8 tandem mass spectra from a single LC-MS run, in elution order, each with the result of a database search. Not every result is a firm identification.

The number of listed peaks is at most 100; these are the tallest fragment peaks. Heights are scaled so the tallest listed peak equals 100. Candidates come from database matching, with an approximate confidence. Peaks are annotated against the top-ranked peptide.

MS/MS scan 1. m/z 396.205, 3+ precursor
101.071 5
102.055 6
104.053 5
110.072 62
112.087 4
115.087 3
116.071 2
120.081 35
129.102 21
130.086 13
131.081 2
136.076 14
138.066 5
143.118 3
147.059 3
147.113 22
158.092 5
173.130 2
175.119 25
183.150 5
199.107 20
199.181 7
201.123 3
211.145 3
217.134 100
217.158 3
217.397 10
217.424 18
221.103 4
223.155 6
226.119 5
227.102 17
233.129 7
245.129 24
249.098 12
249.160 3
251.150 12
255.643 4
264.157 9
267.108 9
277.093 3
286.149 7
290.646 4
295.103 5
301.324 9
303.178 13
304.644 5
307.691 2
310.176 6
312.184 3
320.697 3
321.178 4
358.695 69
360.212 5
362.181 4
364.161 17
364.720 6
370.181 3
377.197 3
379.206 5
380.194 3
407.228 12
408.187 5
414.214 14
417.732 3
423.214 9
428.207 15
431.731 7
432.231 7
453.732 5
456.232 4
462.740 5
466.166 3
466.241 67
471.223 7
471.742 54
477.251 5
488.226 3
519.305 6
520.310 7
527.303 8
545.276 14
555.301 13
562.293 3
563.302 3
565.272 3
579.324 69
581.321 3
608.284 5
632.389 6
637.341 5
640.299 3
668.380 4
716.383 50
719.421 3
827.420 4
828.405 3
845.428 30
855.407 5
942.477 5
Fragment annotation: {"175.119": "y1 +R", "303.178": "y2 +Q", "466.241": "y3 +Y", "579.324": "y4 +L", "716.383": "y5 +H", "358.695": "y5(2+)", "845.428": "y6 +E", "423.214": "y6(2+)", "942.477": "y7 +P", "471.742": "y7(2+)", "545.276": "y8(2+) +F", "245.129": "b2 +PF", "471.223": "b4 +PE", "608.284": "b5 +H", "304.644": "b5(2+)", "158.092": "y1-NH3", "286.149": "y2-NH3", "562.293": "y4-NH3", "827.420": "y6-H2O", "828.405": "y6-NH3", "414.214": "y6-H2O(2+)", "462.740": "y7-H2O(2+)", "217.134": "a2", "199.107": "PE-CO internal", "223.155": "HL-CO internal", "227.102": "PE internal", "249.098": "EH-H2O internal", "251.150": "HL internal", "267.108": "EH internal", "362.181": "EHL-H2O internal", "364.161": "PEH internal", "380.194": "EHL internal", "101.071": "imm. Q", "102.055": "imm. E", "110.072": "imm. H", "112.087": "imm. R-NH3", "120.081": "imm. F", "136.076": "imm. Y"}
Peptide call: PFPEHLYQR 99%
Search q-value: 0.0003
Organism: Mus musculus

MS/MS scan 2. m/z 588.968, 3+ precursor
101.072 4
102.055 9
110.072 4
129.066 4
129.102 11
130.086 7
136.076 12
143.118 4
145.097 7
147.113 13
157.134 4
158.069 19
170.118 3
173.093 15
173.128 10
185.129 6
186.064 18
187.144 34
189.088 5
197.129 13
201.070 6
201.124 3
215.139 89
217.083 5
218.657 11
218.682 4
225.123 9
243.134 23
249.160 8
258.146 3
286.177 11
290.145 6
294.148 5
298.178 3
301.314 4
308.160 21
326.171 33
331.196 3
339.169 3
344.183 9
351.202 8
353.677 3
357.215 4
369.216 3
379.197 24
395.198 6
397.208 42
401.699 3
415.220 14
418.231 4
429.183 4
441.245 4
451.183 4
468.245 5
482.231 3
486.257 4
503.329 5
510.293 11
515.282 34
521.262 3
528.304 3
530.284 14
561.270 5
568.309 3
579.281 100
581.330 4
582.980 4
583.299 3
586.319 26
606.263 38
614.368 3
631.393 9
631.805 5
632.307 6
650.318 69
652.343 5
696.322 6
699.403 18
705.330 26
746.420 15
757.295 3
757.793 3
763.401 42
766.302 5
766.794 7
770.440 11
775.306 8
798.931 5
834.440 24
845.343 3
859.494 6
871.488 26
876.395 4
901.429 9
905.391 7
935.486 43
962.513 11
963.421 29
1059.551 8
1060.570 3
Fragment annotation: {"147.113": "y1 +K", "503.329": "y4 +TRV", "631.393": "y5 +Q", "746.420": "y6 +D", "859.494": "y7 +L", "962.513": "y8 +C", "1059.551": "y9 +P", "530.284": "y9(2+)", "606.263": "b5", "705.330": "b6 +V", "401.699": "b7(2+) +P", "905.391": "b8 +C", "129.102": "y1-H2O", "130.086": "y1-NH3", "614.368": "y5-NH3", "101.072": "imm. Q", "136.076": "imm. Y"}
Peptide call: NRYGDVPCLDQTRVK via the M+1 peak 90%
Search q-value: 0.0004
Organism: Mus musculus

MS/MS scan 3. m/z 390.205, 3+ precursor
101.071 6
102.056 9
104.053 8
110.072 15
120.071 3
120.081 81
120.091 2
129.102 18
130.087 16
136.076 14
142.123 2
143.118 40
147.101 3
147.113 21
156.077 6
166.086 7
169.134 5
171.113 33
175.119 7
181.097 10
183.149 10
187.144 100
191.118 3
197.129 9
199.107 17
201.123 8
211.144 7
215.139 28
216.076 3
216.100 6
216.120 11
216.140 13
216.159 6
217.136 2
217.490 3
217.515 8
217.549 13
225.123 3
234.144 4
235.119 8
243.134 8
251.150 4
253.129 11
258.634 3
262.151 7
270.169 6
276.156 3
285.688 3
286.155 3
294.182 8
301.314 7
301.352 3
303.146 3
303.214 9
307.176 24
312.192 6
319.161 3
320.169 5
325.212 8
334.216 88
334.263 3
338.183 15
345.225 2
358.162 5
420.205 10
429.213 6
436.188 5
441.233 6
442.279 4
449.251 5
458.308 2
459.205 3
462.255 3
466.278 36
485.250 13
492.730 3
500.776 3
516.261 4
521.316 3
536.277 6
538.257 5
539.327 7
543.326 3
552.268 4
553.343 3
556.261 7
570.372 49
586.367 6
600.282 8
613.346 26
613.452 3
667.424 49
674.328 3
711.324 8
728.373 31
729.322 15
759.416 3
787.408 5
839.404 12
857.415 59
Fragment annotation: {"147.113": "y1 +K", "303.214": "y2 +R", "466.278": "y3 +Y", "613.346": "y4 +F", "307.176": "y4(2+)", "728.373": "y5 +D", "857.415": "y6 +E", "429.213": "y6(2+)", "536.277": "y8(2+) +TI", "199.107": "b2 +PT", "312.192": "b3 +I", "441.233": "b4 +E", "556.261": "b5 +D", "129.102": "y1-H2O", "130.087": "y1-NH3", "449.251": "y3-NH3", "839.404": "y6-H2O", "420.205": "y6-H2O(2+)", "181.097": "b2-H2O", "294.182": "b3-H2O", "171.113": "a2", "358.162": "IED internal", "459.205": "TIED internal", "102.056": "imm. E", "120.081": "imm. F", "136.076": "imm. Y"}
Peptide call: PTIEDFYRK 99%
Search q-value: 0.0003
Termini: one end was not made by the enzyme

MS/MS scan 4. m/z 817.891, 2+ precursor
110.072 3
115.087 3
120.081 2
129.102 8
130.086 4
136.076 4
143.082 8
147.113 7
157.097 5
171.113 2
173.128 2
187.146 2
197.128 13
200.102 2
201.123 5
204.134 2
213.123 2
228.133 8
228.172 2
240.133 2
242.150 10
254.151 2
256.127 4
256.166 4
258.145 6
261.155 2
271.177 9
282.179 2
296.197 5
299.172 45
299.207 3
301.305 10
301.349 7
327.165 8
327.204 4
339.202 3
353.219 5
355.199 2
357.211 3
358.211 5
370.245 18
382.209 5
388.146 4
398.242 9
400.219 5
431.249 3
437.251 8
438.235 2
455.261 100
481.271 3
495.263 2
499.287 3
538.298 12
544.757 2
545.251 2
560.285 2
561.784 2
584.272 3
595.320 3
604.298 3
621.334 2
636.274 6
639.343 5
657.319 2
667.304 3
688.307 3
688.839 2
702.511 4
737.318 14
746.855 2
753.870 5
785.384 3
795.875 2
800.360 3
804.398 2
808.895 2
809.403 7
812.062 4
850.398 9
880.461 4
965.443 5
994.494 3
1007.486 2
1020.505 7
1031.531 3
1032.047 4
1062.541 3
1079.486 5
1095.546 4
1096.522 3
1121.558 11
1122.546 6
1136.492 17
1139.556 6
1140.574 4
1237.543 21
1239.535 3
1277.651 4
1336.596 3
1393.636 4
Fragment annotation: {"147.113": "y1 +K", "261.155": "y2 +N", "358.211": "y3 +P", "455.261": "y4 +P", "636.274": "y5 +T[Phospho]", "737.318": "y6 +T", "850.398": "y7 +I", "965.443": "y8 +D", "1079.486": "y9 +N", "1136.492": "y10 +G", "1237.543": "y11 +T", "1336.596": "y12 +V", "1393.636": "y13 +G", "746.855": "y14(2+) +V", "143.082": "b2 +AA", "242.150": "b3 +V", "299.172": "b4 +G", "398.242": "b5 +V", "499.287": "b6 +T", "785.384": "b9 +GND", "129.102": "y1-H2O", "130.086": "y1-NH3", "437.251": "y4-H2O", "438.235": "y4-NH3", "639.343": "y6-H3PO4", "1139.556": "y11-H3PO4", "688.307": "y13-H2O(2+)", "481.271": "b6-H2O", "538.298": "b7-H2O", "880.461": "b10-H2O", "115.087": "a2", "271.177": "a4", "370.245": "a5", "808.895": "p-H2O(2+)", "157.097": "VG internal", "171.113": "AV internal", "173.128": "VT-CO internal", "201.123": "VT internal", "228.133": "AVG internal", "240.133": "GVT-H2O internal", "256.166": "VGV internal", "258.145": "GVT internal", "327.204": "AVGV internal", "357.211": "VGVT internal", "388.146": "TGND internal"}
Peptide call: AAVGVTGNDITT[Phospho]PPNK 99%
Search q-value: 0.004
Organism: Mus musculus

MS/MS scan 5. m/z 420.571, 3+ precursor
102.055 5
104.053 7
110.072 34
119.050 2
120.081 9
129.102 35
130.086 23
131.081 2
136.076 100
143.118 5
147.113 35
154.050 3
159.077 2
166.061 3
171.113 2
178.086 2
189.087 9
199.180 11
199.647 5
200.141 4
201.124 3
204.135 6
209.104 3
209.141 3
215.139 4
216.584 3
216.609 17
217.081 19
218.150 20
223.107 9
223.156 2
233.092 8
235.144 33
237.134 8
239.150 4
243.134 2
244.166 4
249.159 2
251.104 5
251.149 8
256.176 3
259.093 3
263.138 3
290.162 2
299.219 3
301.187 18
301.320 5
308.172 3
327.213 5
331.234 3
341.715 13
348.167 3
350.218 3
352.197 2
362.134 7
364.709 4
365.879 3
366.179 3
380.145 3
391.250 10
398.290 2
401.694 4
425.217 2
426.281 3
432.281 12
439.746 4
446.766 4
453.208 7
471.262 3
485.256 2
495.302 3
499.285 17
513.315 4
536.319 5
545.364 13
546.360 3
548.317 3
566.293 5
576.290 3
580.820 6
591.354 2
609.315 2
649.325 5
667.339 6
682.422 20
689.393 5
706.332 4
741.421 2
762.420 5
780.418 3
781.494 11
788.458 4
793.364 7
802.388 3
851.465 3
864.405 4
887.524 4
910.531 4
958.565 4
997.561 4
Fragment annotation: {"147.113": "y1 +K", "218.150": "y2 +A", "331.234": "y3 +L", "432.281": "y4 +T", "545.364": "y5 +L", "682.422": "y6 +H", "341.715": "y6(2+)", "781.494": "y7 +V", "391.250": "y7(2+)", "910.531": "y8 +E", "997.561": "y9 +S", "499.285": "y9(2+)", "580.820": "y10(2+) +Y", "263.138": "b2 +VY", "129.102": "y1-H2O", "130.086": "y1-NH3", "200.141": "y2-H2O", "201.124": "y2-NH3", "446.766": "y8-H2O(2+)", "235.144": "a2", "189.087": "SE-CO internal", "209.141": "VH-CO internal", "215.139": "LT internal", "217.081": "SE internal", "223.107": "YS-CO internal", "223.156": "HL-CO internal", "233.092": "YS-H2O internal", "237.134": "VH internal", "251.104": "YS internal", "251.149": "HL internal", "348.167": "EVH-H2O internal", "350.218": "VHL internal", "352.197": "HLT internal", "362.134": "YSE-H2O internal", "366.179": "EVH internal", "380.145": "YSE internal", "453.208": "SEVH internal", "102.055": "imm. E", "110.072": "imm. H", "136.076": "imm. Y"}
Peptide call: VYSEVHLTLAK 99%
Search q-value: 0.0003
Organism: Mus musculus

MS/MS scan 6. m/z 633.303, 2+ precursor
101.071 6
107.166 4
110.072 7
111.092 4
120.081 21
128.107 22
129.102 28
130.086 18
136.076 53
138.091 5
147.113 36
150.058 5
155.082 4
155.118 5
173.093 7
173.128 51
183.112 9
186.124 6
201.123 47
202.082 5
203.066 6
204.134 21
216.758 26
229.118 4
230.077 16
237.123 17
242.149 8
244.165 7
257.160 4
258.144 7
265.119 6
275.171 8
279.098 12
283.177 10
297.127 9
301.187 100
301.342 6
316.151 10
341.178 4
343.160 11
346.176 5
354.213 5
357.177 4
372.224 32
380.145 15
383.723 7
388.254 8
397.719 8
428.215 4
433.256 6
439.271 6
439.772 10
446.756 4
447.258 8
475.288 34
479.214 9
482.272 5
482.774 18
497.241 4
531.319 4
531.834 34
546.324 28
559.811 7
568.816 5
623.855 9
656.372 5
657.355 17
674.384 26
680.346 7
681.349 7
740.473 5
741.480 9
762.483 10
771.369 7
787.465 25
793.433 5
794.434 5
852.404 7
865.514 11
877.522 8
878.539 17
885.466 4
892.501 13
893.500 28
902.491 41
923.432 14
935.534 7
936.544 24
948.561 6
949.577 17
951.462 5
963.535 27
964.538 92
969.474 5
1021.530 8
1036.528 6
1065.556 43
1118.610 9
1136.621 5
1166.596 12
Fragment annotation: {"150.058": "y1 +M", "297.127": "y2 +F", "852.404": "y7", "923.432": "y8 +A", "1036.528": "y9 +L", "230.077": "b2 +ND", "343.160": "b3 +L", "771.369": "b7", "969.474": "b9 +PT", "951.462": "b9-H2O", "202.082": "a2", "120.081": "imm. F"}
Peptide call: NDLASRNPTFM 65%; alternatively other 35%

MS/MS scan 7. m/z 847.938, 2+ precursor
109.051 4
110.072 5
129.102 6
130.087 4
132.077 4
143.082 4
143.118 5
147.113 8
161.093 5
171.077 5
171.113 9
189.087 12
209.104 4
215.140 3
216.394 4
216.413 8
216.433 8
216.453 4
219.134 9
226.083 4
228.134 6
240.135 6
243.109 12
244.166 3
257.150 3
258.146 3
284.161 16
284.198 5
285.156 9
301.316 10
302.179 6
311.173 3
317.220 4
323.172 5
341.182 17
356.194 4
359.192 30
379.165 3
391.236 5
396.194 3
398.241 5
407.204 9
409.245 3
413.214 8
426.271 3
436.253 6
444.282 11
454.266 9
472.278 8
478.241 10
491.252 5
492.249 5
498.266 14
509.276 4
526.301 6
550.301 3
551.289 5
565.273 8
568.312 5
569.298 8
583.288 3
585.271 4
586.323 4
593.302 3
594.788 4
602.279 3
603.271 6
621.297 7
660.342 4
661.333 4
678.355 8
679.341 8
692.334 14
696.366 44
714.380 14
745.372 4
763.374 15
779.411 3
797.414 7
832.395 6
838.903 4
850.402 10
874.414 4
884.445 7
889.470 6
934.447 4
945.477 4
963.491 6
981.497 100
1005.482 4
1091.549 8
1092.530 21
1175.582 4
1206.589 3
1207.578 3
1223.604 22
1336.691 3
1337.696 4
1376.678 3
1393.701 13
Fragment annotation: {"219.134": "y2 +SI", "498.266": "y5 +HAA", "696.366": "y7 +PT", "797.414": "y8 +T", "884.445": "y9 +S", "981.497": "y10 +P", "491.252": "y10(2+)", "1223.604": "y12 +NQ", "1336.691": "y13 +L", "1393.701": "y14 +G", "189.087": "b2 +ST", "359.192": "b4 +IG", "472.278": "b5 +L", "586.323": "b6 +N", "714.380": "b7 +Q", "678.355": "y7-H2O", "779.411": "y8-H2O", "963.491": "y10-H2O", "1091.549": "y11-H2O", "1092.530": "y11-NH3", "1376.678": "y14-NH3", "171.077": "b2-H2O", "284.161": "b3-H2O", "341.182": "b4-H2O", "454.266": "b5-H2O", "568.312": "b6-H2O", "569.298": "b6-NH3", "161.093": "a2", "444.282": "a5", "143.082": "AA internal", "143.118": "IG-CO internal", "171.113": "IG internal", "209.104": "HA internal", "215.140": "TI internal", "228.134": "LN internal", "243.109": "NQ internal", "284.198": "IGL internal", "285.156": "GLN internal", "356.194": "LNQ internal", "398.241": "IGLN internal", "407.204": "PTHA internal", "413.214": "GLNQ internal", "478.241": "PTHAA internal", "565.273": "PTHAAS internal", "621.297": "PSTPTH internal", "110.072": "imm. H", "1337.696": "y13+i"}
Peptide call: STIGLNQPSTPTHAASI 99%
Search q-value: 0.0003
Organism: Mus musculus
Termini: one end was not made by the enzyme

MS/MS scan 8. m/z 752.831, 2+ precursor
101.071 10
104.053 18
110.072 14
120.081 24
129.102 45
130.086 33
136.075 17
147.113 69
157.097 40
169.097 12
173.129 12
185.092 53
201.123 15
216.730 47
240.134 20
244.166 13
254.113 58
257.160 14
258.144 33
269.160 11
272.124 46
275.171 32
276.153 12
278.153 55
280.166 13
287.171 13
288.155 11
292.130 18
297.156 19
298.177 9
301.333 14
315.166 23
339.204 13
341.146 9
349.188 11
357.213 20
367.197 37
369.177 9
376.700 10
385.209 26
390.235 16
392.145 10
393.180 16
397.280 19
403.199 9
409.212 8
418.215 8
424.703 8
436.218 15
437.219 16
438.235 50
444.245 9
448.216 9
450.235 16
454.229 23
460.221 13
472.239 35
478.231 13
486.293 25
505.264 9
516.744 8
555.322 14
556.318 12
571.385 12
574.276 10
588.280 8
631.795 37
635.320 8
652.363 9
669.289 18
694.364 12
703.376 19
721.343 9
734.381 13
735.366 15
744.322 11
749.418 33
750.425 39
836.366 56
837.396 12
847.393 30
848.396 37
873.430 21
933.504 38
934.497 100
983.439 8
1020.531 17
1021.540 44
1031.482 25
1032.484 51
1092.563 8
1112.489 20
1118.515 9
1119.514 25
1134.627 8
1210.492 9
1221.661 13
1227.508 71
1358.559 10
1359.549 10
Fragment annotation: {"147.113": "y1 +K", "278.153": "y2 +M", "393.180": "y3 +N[Deamidated]", "669.289": "y5 +FE", "574.276": "b6", "721.343": "b7 +F", "836.366": "b8 +D", "983.439": "b9 +F", "1112.489": "b10 +E", "1227.508": "b11 +N[Deamidated]", "1358.559": "b12 +M", "129.102": "y1-H2O", "130.086": "y1-NH3", "1210.492": "b11-NH3", "744.322": "p-NH3(2+)", "104.053": "imm. M", "120.081": "imm. F"}
Peptide call: RMAGSAFDFEN[Deamidated]MK 99%
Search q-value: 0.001
Organism: Mus musculus

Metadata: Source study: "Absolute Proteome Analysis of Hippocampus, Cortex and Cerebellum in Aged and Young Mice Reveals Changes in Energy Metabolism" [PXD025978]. Sample: Mus musculus. Sample conditions: strain: C57BL/10J; extract: SDS lysate, MED FASP LysC and trypsin digest. Cleavage enzyme: trypsin. Data were collected with HCD fragmentation on Q Exactive HF.